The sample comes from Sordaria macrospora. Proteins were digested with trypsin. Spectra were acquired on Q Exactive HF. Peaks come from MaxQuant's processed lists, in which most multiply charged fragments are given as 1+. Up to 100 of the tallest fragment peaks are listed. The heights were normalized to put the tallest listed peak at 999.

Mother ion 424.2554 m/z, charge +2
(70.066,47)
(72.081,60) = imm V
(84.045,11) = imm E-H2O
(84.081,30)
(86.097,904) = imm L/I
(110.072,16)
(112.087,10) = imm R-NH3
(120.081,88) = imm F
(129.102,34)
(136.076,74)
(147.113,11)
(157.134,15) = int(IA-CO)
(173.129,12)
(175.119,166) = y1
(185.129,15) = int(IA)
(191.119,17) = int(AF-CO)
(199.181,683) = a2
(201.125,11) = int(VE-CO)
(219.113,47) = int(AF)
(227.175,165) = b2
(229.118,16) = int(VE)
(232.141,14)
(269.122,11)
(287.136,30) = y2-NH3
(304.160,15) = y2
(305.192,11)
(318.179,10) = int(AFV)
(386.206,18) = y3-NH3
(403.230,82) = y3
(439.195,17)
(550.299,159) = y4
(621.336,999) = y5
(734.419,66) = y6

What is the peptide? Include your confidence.
LIAFVER 99%

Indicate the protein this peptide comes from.
Uncharacterized protein (SMACR_01327, A0A8S8ZUZ6), residues 230 to 236.

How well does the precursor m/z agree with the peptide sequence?
We calculate m/z 424.2554, so the error is -0.1 ppm.

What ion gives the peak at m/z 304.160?
Identity of m/z 304.160: y2 - the last 2 residues (ER), charge 1+.

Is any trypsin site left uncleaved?
No missed sites.